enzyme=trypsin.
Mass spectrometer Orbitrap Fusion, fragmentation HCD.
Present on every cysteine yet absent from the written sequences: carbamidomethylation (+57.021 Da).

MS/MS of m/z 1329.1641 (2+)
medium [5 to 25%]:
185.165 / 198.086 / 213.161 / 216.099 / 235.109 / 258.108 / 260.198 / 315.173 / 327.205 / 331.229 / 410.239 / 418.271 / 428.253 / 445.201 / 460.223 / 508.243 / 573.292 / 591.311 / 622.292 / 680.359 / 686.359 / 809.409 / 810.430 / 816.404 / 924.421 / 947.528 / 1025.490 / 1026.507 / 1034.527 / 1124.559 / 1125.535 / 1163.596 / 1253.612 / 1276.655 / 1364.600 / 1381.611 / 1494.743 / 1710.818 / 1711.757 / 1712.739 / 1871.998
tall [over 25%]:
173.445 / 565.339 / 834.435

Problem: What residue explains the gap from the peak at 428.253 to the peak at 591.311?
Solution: The gap equals 163.058 and corresponds to tyrosine (Y), which has a residue mass of 163.063.

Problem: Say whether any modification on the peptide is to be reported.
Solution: Negative.

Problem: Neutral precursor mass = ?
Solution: 2656.314 Da, obtained as 2 × (m/z − 1.00728).

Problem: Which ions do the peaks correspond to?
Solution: 260.20 y(2), 331.23 y(3), 418.27 y(4), 565.34 y(5), 680.36 y(6), 809.41 y(7), 924.42 y(8), 1025.49 y(9), 1124.56 y(10), 1253.61 y(11), 1494.74 y(13), 1710.82 y(15), 213.16 b(2), 327.21 b(3), 428.25 b(4), 591.31 b(5), 834.44 b(7), 947.53 b(8), 1163.60 b(10), 1276.66 b(11), 1364.60 y(12)-NH3, 410.24 b(4)-H2O, 573.29 b(5)-H2O, 185.17 a(2), 216.10 NT internal, 235.11 FS internal, 258.11 QE internal, 508.24 TYKD internal

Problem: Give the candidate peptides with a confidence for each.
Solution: IVNTYKDISEIQEVTDEDFSAIK (0.99)

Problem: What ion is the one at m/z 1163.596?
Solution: m/z 1163.596 is identified as b(10), representing the first 10 residues (IVNTYKDISE), charge 1+.